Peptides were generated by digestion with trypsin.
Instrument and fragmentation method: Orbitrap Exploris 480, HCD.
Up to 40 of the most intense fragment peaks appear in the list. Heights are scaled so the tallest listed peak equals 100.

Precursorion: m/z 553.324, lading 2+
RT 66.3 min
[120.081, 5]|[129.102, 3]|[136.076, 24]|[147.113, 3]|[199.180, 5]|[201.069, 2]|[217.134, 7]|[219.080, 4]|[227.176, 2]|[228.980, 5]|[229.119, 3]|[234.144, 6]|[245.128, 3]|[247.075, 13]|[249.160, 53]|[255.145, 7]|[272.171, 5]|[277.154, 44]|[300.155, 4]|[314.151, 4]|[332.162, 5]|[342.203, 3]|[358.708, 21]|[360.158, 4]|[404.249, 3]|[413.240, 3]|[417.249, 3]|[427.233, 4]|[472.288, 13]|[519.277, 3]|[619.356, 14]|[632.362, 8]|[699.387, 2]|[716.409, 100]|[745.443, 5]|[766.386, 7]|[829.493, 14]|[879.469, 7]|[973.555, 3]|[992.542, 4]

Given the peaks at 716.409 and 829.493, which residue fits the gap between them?
For a gap of 113.084, the match is leucine or isoleucine (L/I), with residue mass 113.084.

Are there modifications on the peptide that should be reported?
No.

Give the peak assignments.
y2 at 272.171, y4 at 472.288, y5 at 619.356, y6 at 716.409, y6^2 at 358.708, y7 at 829.493, b2 at 277.154, y2-NH3 at 255.145, y6-NH3 at 699.387, a2 at 249.160, PF-CO internal at 217.134, PF internal at 245.128, PFS-H2O internal at 314.151, PFS internal at 332.162, immonium F at 120.081, immonium Y at 136.076

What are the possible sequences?
1. LYIPFSIPR, probability 99%

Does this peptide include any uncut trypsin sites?
The peptide contains none.

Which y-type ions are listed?
y2, y4, y5, y6 and y7.

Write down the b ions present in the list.
b2.

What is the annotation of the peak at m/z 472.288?
The annotation at m/z 472.288 is y4, which stands for the last 4 residues (SIPR), charge 1+.